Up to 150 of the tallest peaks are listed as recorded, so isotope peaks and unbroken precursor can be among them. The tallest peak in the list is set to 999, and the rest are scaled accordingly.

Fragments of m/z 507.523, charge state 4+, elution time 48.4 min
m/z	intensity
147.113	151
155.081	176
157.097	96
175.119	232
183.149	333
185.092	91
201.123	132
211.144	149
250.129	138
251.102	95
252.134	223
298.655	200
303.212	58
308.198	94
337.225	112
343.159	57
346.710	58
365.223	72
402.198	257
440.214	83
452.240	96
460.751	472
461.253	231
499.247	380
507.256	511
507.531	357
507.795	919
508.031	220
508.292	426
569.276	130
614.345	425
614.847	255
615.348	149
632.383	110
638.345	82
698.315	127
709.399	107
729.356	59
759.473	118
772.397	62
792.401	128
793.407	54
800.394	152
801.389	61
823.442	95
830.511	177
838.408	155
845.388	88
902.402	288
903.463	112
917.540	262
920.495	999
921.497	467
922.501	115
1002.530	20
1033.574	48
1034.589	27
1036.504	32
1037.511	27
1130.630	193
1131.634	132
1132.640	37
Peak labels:
  147.113 y1 +K
  303.212 y2 +R
  709.399 y6
  823.442 y7 +N
  920.495 y8 +P
  460.751 y8++
  1033.574 y9 +I
  1130.630 y10 +P
  614.345 y11++ +P
  402.198 b4
  499.247 b5 +P
  250.129 b5++
  298.655 b6++ +P
  800.394 b8 +FG
  903.463 y8-NH3
  452.240 y8-NH3++
  772.397 a8
  155.081 internal GP
  183.149 internal PI-CO
  211.144 internal PI
  252.134 internal GPP
  308.198 internal PPI
  461.253 y8++ isotope
  614.847 y11++ isotope
  615.348 y11++ 2nd isotope
  921.497 y8 isotope
  922.501 y8 2nd isotope
  1131.634 y10 isotope
  1132.640 y10 2nd isotope
Plausible peptides: {"SKDAPPFGPPIPNGTTFRK": 0.99}
Mods: none
Monoisotopic mass: 2026.0636 Da
Explained intensity: 54%
Bonds covered: 11 of 18
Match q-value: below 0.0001
From protein: Signal-induced proliferation-associated 1-like protein 3 (Sipa1l3, G3X9J0)

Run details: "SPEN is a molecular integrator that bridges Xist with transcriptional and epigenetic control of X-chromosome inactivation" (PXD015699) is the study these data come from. Sample from Mus musculus. Experimental condition: material: nuclear extract; extract: GFP-trap immunoprecipitate. Protease: trypsin. Precursors were fragmented using HCD; instrument: Q Exactive HF-X.